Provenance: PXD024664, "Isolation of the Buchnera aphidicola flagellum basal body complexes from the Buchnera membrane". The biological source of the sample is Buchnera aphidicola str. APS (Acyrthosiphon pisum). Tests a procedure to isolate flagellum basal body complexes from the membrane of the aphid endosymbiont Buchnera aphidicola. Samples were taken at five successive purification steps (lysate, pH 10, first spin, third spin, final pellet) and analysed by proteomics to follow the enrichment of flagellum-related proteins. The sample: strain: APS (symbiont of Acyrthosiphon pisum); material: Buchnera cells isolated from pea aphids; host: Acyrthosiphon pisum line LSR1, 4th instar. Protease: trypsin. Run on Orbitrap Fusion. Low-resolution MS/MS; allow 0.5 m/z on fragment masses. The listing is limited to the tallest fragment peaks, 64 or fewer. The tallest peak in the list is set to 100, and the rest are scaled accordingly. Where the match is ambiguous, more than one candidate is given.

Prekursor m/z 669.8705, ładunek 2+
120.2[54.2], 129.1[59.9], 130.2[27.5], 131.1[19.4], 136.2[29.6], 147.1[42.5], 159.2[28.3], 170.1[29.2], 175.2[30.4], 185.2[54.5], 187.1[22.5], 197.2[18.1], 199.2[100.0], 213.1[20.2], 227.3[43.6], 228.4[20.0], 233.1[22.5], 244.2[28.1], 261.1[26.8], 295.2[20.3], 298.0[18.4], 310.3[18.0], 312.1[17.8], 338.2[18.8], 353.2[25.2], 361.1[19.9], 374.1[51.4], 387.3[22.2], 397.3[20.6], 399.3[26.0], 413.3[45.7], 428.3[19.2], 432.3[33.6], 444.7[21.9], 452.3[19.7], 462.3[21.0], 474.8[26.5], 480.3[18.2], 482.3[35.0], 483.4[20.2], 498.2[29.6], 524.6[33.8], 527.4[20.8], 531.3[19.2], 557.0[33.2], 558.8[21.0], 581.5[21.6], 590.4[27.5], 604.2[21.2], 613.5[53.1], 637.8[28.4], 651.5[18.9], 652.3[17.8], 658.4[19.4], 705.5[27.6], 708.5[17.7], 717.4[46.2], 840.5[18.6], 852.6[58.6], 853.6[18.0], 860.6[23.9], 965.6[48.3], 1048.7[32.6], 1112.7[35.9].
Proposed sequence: ILM(+15.99)LFDKDSIK
Confidence: 99%
Formula: C61H103N13O18S
Theoretical neutral mass: 1337.7265 Da
Source protein: Large ribosomal subunit protein bL21 (rplU, P57467)
Precursor neutral mass: 1337.726 Da
Labelled peaks:
mz,ion
120.2,imm F
129.1,y1-H2O
147.1,y1
199.2,a2
227.3,b2
353.2,y6^2
462.3,y4
557.0,y9^2
590.4,y5
613.5,y10^2
705.5,y6
852.6,y7
853.6,y7 13C
860.6,b7-NH3
965.6,y8
1112.7,y9